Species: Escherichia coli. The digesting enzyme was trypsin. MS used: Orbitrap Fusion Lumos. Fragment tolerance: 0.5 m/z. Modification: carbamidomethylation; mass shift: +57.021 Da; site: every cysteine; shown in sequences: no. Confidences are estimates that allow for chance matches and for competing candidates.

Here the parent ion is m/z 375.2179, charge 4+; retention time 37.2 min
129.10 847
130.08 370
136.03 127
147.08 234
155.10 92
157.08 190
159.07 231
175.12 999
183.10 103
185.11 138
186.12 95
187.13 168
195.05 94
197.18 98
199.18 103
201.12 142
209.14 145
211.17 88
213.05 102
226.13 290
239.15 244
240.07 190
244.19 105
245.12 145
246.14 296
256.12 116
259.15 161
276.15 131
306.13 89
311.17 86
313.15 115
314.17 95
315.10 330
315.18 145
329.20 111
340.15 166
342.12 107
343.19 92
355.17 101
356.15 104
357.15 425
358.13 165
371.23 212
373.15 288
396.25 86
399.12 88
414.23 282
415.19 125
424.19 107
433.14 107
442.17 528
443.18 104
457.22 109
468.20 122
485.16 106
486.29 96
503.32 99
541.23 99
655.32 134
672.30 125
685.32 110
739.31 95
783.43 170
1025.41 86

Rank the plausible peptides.
VRGEVNKVIEQAR
Certainty: 0.99

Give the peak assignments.
y1-H2O or b3 2+ at 157.08; y1 at 175.12; b2-NH3 at 239.15; y2 at 246.14; b2 at 256.12; b3 at 313.15; y3-H2O at 356.15; y3-NH3 at 357.15; b4-H2O at 424.19; y4 at 503.32; b5 at 541.23; b6 at 655.32; b7 at 783.43